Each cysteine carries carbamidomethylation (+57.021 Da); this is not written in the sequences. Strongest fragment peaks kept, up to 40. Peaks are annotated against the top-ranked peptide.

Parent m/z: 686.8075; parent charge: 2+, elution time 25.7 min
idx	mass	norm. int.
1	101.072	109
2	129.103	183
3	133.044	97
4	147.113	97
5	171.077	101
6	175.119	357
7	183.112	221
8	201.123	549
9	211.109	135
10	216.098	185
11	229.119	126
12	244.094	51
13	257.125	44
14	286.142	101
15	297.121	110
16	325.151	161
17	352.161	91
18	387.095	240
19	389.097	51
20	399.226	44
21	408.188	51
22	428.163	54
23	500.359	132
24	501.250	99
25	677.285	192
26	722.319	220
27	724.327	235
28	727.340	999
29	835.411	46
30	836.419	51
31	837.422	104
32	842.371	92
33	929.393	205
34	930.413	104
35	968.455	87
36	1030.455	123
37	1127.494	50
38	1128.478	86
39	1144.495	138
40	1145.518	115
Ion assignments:
y5 727.340
a2 201.123
y1 175.119
y7 929.393
internal-NT 216.098
b3-H2O 325.151
y9 1144.495
b2-H2O 211.109
b2 229.119
y8 1030.455
y3 501.250
y6 842.371
Rank 1: EVNTSDPEYYR
Assignment confidence: 99%
Mods: none | Formula: C59H85N15O23 | Calculated mass: 1371.5943 Da | Mass error: +4.5 ppm | Intensity explained: 51% | Bonds covered: 7 of 10 | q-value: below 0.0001 | Protein match: Leucine--tRNA ligase (leuS, Q1D366) | Position in protein: 124-134 | Neutral mass: 1371.600 Da | Order taken from the database: E1-V2, P7-E8

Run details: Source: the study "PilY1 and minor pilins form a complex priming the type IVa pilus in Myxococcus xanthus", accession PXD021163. In terms of species, the sample is from Myxococcus xanthus DK 1622. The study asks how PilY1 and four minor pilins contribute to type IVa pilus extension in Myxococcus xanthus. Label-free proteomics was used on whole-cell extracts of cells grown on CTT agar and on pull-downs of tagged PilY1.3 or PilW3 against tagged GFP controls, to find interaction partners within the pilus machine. Sample details: strain: DK1622 derivative. Digestion enzyme: trypsin. The instrument used was Q Exactive.